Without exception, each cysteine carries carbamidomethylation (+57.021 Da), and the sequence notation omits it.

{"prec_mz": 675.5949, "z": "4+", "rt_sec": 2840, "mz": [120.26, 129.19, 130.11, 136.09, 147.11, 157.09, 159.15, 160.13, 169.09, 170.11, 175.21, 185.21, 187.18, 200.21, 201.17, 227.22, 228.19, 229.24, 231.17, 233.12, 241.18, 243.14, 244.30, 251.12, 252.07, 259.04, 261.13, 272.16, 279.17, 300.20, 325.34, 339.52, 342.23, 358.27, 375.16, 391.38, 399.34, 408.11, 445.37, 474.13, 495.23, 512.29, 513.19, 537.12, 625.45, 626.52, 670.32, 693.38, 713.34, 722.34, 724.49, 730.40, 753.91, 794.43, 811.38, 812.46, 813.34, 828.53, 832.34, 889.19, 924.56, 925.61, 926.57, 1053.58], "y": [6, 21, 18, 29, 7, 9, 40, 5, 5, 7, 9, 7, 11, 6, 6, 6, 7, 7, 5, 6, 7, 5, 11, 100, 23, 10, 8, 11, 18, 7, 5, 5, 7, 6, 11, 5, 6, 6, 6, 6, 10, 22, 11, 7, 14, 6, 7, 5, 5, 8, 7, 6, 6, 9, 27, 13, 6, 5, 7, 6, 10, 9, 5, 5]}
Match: DYEEWLDKNKLNNLIWIHNNK
Probability correct: 99%
Modified residues: none; Formula: C123H183N33O36; Theoretical neutral mass: 2698.3503 Da; Precursor error: +0.1 ppm; Intensity explained: 56%
Matched peaks: 129.19 (y(1)-H2O); 136.09 (immonium Y); 147.11 (y(1)); 159.15 (immonium W); 243.14 (y(2)-H2O); 244.30 (y(2)-NH3); 251.12 (a(2)); 261.13 (y(2) or b(2)-H2O); 279.17 (b(2)); 358.27 (y(3)-NH3); 375.16 (y(3)); 408.11 (b(3)); 495.23 (y(4)-NH3); 512.29 (y(4)); 537.12 (b(4)); 625.45 (y(5)); 626.52 (y(5) 13C); 753.91 (y(12)(2+)); 794.43 (y(6)-NH3); 811.38 (y(6)); 812.46 (y(6) 13C); 924.56 (y(7))

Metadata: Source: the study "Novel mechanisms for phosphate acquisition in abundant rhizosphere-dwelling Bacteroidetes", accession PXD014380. The biological material was derived from Flavobacterium sp. 316. Recorded for this sample: strain: DSM2064 (UW101); treatment: phosphate replete; dose: 1.4 mM KH2PO4; medium: Minimal A medium with glucose. Enzyme used for proteolysis: trypsin. MS instrument: Orbitrap Fusion ETD. Fragments were measured at unit resolution, so match them within 0.5 m/z.